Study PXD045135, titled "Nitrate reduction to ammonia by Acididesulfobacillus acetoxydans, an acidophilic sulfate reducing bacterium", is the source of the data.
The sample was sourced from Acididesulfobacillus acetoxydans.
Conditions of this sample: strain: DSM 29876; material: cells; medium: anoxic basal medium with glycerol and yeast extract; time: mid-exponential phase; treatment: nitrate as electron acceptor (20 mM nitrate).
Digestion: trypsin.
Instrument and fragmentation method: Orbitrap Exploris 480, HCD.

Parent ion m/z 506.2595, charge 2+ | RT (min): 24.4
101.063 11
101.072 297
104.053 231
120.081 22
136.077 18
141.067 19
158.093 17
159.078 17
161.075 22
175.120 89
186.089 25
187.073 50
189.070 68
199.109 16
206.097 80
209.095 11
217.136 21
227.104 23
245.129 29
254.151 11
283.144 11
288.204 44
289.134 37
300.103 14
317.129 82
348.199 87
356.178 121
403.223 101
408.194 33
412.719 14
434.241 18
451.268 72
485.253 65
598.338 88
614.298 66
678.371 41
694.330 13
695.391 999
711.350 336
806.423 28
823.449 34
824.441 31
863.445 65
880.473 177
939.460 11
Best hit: MGQPFYLR 0.99
Modifications: none | Chemical formula: C47H70N12O11S | Explained intensity: 73% | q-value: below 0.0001 | Source protein: Elongation factor G (DEACI_2069, A0A8S0VWZ4) | Protein positions: 330-337 | Measured neutral mass: 1010.504 Da | Order not fixed by the main ion series: none
Identified fragments: Imm-Q 101.07; Imm-M 104.05; Imm-F 120.08; Imm-Y 136.08; y(1)-17 158.09; a(2) 161.08; y(1) 175.12; int. GQ 186.09; b(2) 189.07; int. PF-28 217.14; int. PF 245.13; int. GQP 283.14; y(2) 288.20; a(3) 289.13; b(3)-17 300.10; b(3) 317.13; y(5)^2+ 348.20; int. PFY 408.19; y(3)-17 434.24; y(3) 451.27; y(4) 598.34; y(5)-17 678.37; y(5) 695.39; y(6)-17 806.42; y(6) 823.45; y(7)-17 863.45; y(7) 880.47
Another precursor seems to contribute: ADLPEFYR (2+), giving b(2) 187.07; y(3) 485.25; y(4) 614.30; y(5) 711.35; y(7) 939.46